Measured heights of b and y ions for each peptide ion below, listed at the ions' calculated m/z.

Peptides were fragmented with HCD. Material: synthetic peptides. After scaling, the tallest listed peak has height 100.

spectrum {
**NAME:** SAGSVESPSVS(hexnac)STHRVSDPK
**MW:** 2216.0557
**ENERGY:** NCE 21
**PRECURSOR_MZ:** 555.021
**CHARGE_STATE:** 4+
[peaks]
(159.076 40) b2
(216.098 6) b3
(244.166 100) y2
(303.130 8) b4
(402.198 7) b5
(531.241 3) b6
(533.937 18) y13^3
(562.948 4) y14^3
(605.962 17) y15^3
(618.273 2) b7
(638.985 15) y16^3
(658.640 58) b18^3
(658.826 11) y10^2
(667.996 2) y17^3
(687.003 55) y18^3
(708.360 7) y11^2
(751.876 10) y12^2
(800.402 21) y13^2
(836.892 8) b15^2
(843.918 13) y14^2
(886.427 13) b16^2
(908.440 43) y15^2
}

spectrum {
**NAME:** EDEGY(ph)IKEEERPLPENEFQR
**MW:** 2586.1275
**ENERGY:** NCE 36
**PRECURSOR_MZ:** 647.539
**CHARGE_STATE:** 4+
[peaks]
(175.119 51) y1
(245.077 18) b2
(303.178 24) y2
(450.246 60) y3
(460.217 21) y7^2
(579.289 34) y4
(589.261 11) b14^3
(600.967 11) y14^3
(643.336 11) y10^2
(693.331 45) y5
(707.857 34) y11^2
(719.672 17) y16^3
(738.679 45) y17^3
(772.379 42) y12^2
(822.374 19) y6
(836.900 100) y13^2
(900.947 74) y14^2
(919.427 37) y7
(957.489 34) y15^2
(1129.564 18) y9
}

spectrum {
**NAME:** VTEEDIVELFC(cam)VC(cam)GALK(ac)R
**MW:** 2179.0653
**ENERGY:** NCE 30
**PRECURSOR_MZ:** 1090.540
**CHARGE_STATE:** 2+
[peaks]
(175.119 19) y1
(201.123 8) b2
(330.166 4) b3
(345.224 13) y2
(458.309 20) y3
(459.209 11) b4
(529.346 6) y4
(574.235 36) b5
(586.367 25) y5
(687.320 33) b6
(746.398 50) y6
(786.388 14) b7
(845.466 26) y7
(915.431 14) b8
(1005.497 79) y8
(1028.515 10) b9
(1152.565 100) y9
(1265.649 48) y10
(1394.692 68) y11
(1493.760 49) y12
(1606.844 3) y13
(1721.871 3) y14
}

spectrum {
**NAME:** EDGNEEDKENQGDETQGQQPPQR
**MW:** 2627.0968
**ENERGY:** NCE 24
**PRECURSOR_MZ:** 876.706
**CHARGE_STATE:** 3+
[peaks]
(175.119 5) y1
(245.077 2) b2
(249.145 7) y4^2
(302.098 1) b3
(400.230 8) y3
(416.141 2) b4
(469.744 5) y8^2
(497.283 100) y4
(520.268 6) y9^2
(545.184 3) b5
(584.789 1) y10^2
(625.342 16) y5
(644.750 2) b11^2
(670.813 2) y12^2
(674.226 2) b6
(730.774 4) b13^2
(734.842 2) y13^2
(753.400 6) y6
(789.253 2) b7
(795.295 5) b14^2
(810.422 34) y7
(845.819 7) b15^2
(909.848 6) b16^2
(917.348 1) b8
(920.433 1) y16^2
(938.359 3) b17^2
(938.480 12) y8
(977.946 3) y17^2
(1002.388 6) b18^2
(1039.528 7) y9
(1042.467 4) y18^2
(1046.391 2) b9
(1066.418 20) b19^2
(1106.989 2) y19^2
(1160.434 2) b10
(1168.571 2) y10
(1192.521 2) y21^2
(1288.492 3) b11
(1340.619 2) y12
(1460.541 2) b13
(1589.583 2) b14
}